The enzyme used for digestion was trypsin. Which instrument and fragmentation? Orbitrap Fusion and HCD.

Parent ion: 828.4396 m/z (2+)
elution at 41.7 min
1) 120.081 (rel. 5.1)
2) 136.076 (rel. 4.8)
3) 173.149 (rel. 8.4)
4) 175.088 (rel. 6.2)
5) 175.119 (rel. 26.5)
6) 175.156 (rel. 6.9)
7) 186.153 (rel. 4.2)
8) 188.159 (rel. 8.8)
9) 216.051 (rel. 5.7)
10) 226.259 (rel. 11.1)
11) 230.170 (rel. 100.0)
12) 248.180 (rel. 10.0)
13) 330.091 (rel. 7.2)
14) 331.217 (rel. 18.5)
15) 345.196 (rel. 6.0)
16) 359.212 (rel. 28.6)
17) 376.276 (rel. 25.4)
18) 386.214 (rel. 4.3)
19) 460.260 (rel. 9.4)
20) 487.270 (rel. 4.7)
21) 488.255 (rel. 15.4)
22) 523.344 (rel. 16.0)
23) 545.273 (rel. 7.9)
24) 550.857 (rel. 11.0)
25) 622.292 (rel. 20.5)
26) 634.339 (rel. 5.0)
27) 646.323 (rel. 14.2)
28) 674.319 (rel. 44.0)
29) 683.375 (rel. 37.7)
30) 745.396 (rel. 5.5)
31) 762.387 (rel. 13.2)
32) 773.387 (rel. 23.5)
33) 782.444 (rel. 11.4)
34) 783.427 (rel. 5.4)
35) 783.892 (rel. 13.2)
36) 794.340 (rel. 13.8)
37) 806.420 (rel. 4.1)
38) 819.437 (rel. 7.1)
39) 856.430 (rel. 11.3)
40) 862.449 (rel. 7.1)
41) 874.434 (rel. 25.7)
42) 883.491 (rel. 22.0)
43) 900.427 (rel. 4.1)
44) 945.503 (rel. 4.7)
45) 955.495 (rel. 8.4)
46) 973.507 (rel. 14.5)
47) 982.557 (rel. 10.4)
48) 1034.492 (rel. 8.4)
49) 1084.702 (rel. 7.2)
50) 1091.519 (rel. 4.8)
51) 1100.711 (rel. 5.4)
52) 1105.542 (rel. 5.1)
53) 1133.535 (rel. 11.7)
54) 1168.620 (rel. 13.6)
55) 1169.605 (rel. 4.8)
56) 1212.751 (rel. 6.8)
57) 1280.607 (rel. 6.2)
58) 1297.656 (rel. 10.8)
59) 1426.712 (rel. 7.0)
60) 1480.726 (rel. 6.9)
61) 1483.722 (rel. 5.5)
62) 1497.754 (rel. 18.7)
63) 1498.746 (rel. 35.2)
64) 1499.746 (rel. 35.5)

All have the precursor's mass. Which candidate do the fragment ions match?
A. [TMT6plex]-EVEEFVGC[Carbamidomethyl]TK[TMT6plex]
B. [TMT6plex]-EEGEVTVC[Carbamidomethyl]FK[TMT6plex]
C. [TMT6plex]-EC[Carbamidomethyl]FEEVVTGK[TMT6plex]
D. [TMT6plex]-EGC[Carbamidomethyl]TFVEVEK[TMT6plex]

[TMT6plex]-EEGEVTVC[Carbamidomethyl]FK[TMT6plex], labeled B.

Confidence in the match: almost certain
Assignments: 120.081 Imm-F, 230.170 intact tag, 331.217 a1, 359.212 b1, 376.276 y1, 460.260 a2, 488.255 b2, 523.344 y2, 545.273 b3, 646.323 a4, 674.319 b4, 683.375 y3, 745.396 a5, 773.387 b5, 782.444 y4, 819.437 prec-H2O^2, 856.430 b6-H2O, 874.434 b6, 883.491 y5, 945.503 a7, 955.495 b7-H2O, 973.507 b7, 982.557 y6, 1105.542 a8, 1133.535 b8, 1168.620 y8, 1280.607 b9, 1297.656 y9